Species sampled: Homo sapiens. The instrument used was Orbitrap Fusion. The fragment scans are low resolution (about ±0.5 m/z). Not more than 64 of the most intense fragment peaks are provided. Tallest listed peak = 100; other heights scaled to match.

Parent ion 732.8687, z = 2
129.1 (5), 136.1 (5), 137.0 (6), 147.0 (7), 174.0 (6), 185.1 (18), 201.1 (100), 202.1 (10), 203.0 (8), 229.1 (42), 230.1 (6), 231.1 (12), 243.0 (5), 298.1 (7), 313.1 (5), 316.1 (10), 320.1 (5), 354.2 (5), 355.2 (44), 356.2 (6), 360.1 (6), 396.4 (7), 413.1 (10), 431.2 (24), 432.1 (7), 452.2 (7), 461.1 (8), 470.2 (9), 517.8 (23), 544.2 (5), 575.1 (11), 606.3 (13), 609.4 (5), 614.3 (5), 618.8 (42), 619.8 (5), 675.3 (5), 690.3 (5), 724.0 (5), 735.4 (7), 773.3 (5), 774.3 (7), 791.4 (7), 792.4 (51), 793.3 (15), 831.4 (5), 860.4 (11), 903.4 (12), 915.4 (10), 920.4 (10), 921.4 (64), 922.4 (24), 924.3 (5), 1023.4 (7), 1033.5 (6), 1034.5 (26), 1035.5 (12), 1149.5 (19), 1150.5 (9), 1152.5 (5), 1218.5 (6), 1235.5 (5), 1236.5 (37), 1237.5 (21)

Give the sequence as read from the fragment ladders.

The uncharged mass of the precursor at m/z 732.8687 (2+) is 1463.723 Da.

y series read C-terminus first; origin at water plus a proton (19.018):
y? 185.1: +166.1 = an unassigned stretch
y? 355.2: +170.1 = a gap that could be A + V, or G + L/I
y? 470.2: +115.0 = D
y? 606.3: +136.1 = an unassigned stretch
y? 735.4: +129.1 = E
y? 792.4: +57.0 = G
y? 921.4: +129.0 = E
y? 1034.5: +113.1 = L/I
y? 1149.5: +115.0 = D
y? 1236.5: +87.0 = S
MH+ exceeds the last y ion by 228.2, corresponding to a gap that could be D + L/I, or E + V, or M + P, or N + N

b series from the N-terminal end, starting value H+ (1.007):
b2 229.1: +228.1 = a gap that could be D + L/I, or E + V, or M + P, or N + N
b3 316.1: +87.0 = S
b4 431.2: +115.1 = D
b5 544.2: +113.0 = L/I

These steps get as far as {228.1}SDLEGE{136.1}D{170.1}{166.1}, leaving the gaps open. L = Leu or Ile.

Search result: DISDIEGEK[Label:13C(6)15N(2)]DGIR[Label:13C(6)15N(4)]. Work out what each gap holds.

DI weighs 228.111, for the gap of 228.1.
K[Label:13C(6)15N(2)] weighs 136.109, for the gap of 136.1.
GI weighs 170.106, for the gap of 170.1.
R[Label:13C(6)15N(4)] weighs 166.109, for the gap of 166.1.
Whole peptide: calculated 1463.722 Da, measured 1463.723.

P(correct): 99%
Peak annotations: 201.1 -> a2, 921.4 -> y8, 792.4 -> y7, 355.2 -> y3, 229.1 -> b2, 618.8 -> y11^2, 1236.5 -> y11, 1034.5 -> y9, 922.4 -> y8+i, 431.2 -> b4, 517.8 -> y9^2, 1237.5 -> y11+i, 1149.5 -> y10, 185.1 -> y1, 793.3 -> y7+i, 606.3 -> y5, 903.4 -> y8-H2O, 1035.5 -> y9+i, 575.1 -> y10^2 or b11-H2O^2, 316.1 -> b3, 413.1 -> b4-H2O, 470.2 -> y4, 461.1 -> y8^2, 735.4 -> y6, 774.3 -> y7-H2O, 432.1 -> b4+i, 1218.5 -> y11-H2O, 356.2 -> y3+i, 544.2 -> b5, 675.3 -> y12^2, 831.4 -> a8